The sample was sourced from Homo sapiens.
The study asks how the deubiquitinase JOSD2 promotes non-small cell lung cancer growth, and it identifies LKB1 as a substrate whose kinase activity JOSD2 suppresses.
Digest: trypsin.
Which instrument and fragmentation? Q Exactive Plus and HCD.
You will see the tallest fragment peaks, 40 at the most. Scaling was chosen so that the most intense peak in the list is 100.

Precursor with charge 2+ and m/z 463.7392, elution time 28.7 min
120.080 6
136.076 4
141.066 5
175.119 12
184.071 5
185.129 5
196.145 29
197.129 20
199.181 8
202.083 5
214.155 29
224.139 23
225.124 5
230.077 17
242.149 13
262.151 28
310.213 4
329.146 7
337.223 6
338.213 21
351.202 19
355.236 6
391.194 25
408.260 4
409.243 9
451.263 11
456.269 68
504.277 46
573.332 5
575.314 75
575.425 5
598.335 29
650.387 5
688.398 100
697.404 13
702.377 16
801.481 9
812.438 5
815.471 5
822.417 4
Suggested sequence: NDVFLYR [99%]
Molecular formula: C43H63N11O12
Calculated monoisotopic mass: 925.4658 Da
Precursor mass error: -2.1 ppm
Share of listed intensity explained: 15%
Bond coverage: 5 of 6
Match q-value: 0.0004
Species: Homo sapiens
Neutral mass: 925.464 Da
Stretches of unproven order: L5-Y6
Peak labels: 120.080 immonium F | 136.076 immonium Y | 175.119 y1 | 202.083 a2 | 230.077 b2 | 329.146 b3 | 451.263 y3 | 598.335 y4 | 697.404 y5 | 812.438 y6